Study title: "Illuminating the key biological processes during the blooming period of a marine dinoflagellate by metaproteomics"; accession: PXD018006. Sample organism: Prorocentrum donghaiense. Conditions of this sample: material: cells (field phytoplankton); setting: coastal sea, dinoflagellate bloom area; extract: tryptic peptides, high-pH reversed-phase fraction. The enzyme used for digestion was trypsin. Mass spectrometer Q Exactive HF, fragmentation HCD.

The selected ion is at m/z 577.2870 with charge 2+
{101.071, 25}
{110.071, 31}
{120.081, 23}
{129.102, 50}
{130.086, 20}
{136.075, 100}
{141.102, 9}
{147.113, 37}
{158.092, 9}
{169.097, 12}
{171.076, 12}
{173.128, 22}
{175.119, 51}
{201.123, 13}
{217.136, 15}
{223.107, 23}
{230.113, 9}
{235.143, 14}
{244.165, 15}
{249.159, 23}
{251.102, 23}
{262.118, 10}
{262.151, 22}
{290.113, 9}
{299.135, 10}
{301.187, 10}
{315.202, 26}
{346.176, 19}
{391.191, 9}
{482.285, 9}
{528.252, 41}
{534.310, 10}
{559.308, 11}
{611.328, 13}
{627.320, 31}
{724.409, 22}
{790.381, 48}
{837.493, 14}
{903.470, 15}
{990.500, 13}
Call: YSIYVHESR [secure]
Mods: none
Calculated monoisotopic mass: 1152.5564 Da
Explained intensity: 54%
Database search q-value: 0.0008
Fragment annotation:
- 110.071: Imm-H
- 136.075: Imm-Y
- 158.092: y1-NH3
- 173.128: SI-CO internal
- 175.119: y1
- 201.123: SI internal
- 223.107: a2
- 251.102: b2
- 262.151: y2
- 346.176: b3-H2O
- 391.191: y3
- 528.252: y4
- 627.320: y5
- 790.381: y6
- 903.470: y7
- 990.500: y8